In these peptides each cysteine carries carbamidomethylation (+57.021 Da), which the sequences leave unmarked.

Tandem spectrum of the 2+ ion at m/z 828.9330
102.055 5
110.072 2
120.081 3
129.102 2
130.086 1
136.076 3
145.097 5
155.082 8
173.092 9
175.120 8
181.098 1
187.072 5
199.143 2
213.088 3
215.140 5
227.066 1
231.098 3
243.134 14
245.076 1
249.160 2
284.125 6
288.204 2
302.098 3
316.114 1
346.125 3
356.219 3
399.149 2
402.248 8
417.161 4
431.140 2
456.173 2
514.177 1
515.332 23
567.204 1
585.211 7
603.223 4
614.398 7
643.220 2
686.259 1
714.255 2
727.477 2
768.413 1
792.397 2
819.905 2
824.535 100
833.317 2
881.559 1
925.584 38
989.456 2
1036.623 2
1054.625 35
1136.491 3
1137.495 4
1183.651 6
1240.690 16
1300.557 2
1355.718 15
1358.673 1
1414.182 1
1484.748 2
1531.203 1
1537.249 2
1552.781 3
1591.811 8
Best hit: ATEDGEETPLVLNIR (probable, 90%)
Mods: none
Chemical formula: C70H117N19O27
Error: +8.9 ppm
Explained intensity: 82%
Cleavages seen: 13 of 14
Protein: Uncharacterized protein, isoform B (Dmel\CG15824, Q9VPV1)
Protein positions: 572-586
Protein's organism: Drosophila melanogaster
Neutral mass: 1655.851 Da
Residues whose order the peaks leave open: A1-T2
What each peak is: 102.055 = imm. E; 145.097 = a(2); 155.082 = b(2)-H2O; 173.092 = b(2); 175.120 = y(1); 187.072 = internal GE; 213.088 = internal TE-H2O; 227.066 = internal ED-H2O; 231.098 = internal TE; 245.076 = internal ED; 284.125 = b(3)-H2O; 288.204 = y(2); 302.098 = internal EDG; 316.114 = internal GEE; 346.125 = internal TED; 399.149 = b(4)-H2O; 402.248 = y(3); 417.161 = b(4); 431.140 = internal EDGE; 456.173 = b(5)-H2O; 515.332 = y(4); 585.211 = b(6)-H2O; 603.223 = b(6); 614.398 = y(5); 714.255 = b(7)-H2O; 727.477 = y(6); 824.535 = y(7); 833.317 = b(8); 925.584 = y(8); 1036.623 = y(9)-H2O; 1054.625 = y(9); 1183.651 = y(10); 1240.690 = y(11); 1355.718 = y(12); 1484.748 = y(13)

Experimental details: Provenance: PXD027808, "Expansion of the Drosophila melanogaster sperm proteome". The sample analysed here came from Drosophila melanogaster. The protease used was trypsin. The mass spectrometer was Q Exactive.